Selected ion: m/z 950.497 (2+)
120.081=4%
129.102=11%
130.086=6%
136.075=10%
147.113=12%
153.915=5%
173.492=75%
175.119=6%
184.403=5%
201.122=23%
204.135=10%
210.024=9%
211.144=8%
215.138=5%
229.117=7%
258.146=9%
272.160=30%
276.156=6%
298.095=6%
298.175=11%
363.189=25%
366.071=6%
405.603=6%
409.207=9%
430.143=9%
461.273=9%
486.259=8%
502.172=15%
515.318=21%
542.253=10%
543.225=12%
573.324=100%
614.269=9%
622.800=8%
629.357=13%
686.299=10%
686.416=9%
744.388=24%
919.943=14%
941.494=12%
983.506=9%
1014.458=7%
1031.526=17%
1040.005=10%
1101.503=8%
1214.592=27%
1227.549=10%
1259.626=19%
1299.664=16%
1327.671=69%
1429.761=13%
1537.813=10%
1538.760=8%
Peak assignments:
147.113: y1
276.156: y2
363.189: y3
573.324: y5
686.416: y6
502.172: b4
1014.458: b9
1101.503: b10
1214.592: b11
1327.671: b12
1537.813: b14
129.102: y1-H2O
130.086: y1-NH3
258.146: y2-H2O
542.253: b10-H2O++
941.494: p-H2O++
201.122: internal LS
211.144: internal LP
215.138: internal LT
272.160: internal LTG
298.175: internal PLS
Likeliest peptide: C[Pyro-carbamidomethyl]RSDQLTGLSLLPLSEK (fair, 70%)
Measured neutral mass: 1898.979 Da

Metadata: The sample was sourced from Mus musculus. Cleavage enzyme: trypsin. Recorded with HCD fragmentation (instrument: Orbitrap Fusion Lumos).